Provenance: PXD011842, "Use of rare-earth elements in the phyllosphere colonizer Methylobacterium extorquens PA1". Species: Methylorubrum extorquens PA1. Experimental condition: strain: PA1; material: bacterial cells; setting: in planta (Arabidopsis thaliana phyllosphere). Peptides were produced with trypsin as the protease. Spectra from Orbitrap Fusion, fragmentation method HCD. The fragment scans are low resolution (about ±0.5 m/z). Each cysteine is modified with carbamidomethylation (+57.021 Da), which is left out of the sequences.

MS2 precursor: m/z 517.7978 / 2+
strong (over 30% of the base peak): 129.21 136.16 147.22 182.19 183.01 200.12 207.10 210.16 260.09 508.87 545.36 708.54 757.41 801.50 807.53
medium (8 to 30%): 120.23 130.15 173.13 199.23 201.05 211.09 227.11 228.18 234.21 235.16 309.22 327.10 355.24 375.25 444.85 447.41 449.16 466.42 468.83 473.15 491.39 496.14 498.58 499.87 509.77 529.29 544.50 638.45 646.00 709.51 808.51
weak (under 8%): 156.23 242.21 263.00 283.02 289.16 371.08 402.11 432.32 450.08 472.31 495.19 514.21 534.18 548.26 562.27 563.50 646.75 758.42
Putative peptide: QVVYGIDIK
Estimated probability: 0.99
Modified residues: none; Chemical formula: C48H79N11O14; Precursor mass error: +0.2 ppm; Backbone bonds with an ion: 6 of 8; Protein match: 3-hydroxydecanoyl-[acyl-carrier-protein] dehydratase (fabA, A0A1S1P7Z1); Location: 135-143; Species: Methylorubrum extorquens; Neutral mass: 1033.581 Da; Order taken from the database: Q1-V2, G5-I6
What each peak is: y1 +K 147.22, y2 +I 260.09, y3 +D 375.25, y5 +GI 545.36, y6 +Y 708.54, y7 +V 807.53, b2 +QV 228.18, b3 +V 327.10, y1-H2O 129.21, y2-H2O 242.21, b2-H2O 210.16, b3-H2O 309.22, b4-H2O 472.31, b5-H2O 529.29, b7-H2O 757.41, a2 200.12, p-H2O(2+) 508.87, Imm-Y 136.16, y6 13C 709.51, y7 13C 808.51